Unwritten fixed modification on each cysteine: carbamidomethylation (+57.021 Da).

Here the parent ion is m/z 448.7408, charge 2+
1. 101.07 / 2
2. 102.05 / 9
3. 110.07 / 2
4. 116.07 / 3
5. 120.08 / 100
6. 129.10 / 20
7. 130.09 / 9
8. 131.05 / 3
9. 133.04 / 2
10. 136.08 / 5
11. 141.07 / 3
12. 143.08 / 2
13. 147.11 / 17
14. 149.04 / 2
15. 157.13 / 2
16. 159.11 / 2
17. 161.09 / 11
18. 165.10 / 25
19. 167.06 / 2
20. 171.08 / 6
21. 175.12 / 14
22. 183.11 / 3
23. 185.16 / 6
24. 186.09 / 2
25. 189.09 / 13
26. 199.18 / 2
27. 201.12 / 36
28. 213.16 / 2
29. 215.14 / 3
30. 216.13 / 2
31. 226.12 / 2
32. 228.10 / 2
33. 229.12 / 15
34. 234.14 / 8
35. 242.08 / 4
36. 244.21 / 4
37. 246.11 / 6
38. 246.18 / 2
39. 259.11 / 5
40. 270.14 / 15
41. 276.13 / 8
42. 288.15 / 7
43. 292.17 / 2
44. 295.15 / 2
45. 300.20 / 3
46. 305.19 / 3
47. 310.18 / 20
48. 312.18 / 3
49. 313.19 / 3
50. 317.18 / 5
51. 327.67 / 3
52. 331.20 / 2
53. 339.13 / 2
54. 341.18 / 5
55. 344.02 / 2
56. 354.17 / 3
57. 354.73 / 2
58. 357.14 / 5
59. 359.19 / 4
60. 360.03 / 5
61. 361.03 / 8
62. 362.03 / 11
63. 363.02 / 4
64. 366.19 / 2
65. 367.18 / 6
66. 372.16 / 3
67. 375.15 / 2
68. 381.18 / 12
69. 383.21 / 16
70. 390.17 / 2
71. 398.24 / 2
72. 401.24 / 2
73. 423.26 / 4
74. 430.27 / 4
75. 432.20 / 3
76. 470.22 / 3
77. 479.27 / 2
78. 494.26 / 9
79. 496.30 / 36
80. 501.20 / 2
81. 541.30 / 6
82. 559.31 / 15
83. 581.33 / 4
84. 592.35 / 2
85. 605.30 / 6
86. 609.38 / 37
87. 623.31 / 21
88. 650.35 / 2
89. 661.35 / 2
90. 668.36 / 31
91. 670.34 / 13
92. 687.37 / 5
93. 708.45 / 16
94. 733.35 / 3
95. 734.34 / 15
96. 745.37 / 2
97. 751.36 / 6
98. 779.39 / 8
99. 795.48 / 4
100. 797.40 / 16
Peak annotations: 201.12 -> a2 | 668.36 -> y6 | 310.18 -> y2 | 129.10 -> y1-H2O | 147.11 -> y1 | 797.40 -> y7 | 229.12 -> b2 | 130.09 -> y1-NH3 | 102.05 -> Imm-E | 779.39 -> y7-H2O | 288.15 -> a3 | 246.11 -> SGT internal | 136.08 -> Imm-Y | 581.33 -> y5 | 359.19 -> SGTI internal | 423.26 -> y3 | 228.10 -> SGT-H2O internal | 375.15 -> ESGT internal | 292.17 -> y2-H2O | 650.35 -> y6-H2O
Likeliest peptide: VESGTIYK
Match confidence: secure, 99%
Alternative assignments: none close
Modified residues: none | Chemical formula: C40H65N9O14 | Matched intensity: 27% | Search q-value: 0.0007 | Protein: Guanine nucleotide regulatory protein, putative (EHI_004230, C4LYP7) | Order not shown by the fragments: G4-T5
Another precursor seems to contribute: FQEIM[+15.9949]SK [z=2] - 234.14 -> y2 | 276.13 -> b2 | 381.18 -> y3 | 494.26 -> y4 | 623.31 -> y5 | 751.36 -> y6

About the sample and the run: Sample: Entamoeba histolytica HM-1:IMSS. Conditions of this sample: strain: HM-1:IMSS; material: trophozoites; genotype: empty vector (pEhEx-HA mock); treatment: DSP crosslinking; medium: BIS medium; extract: anti-HA co-immunoprecipitation eluate. Proteins were proteolysed with trypsin. Note that the instrument was Orbitrap Fusion Lumos.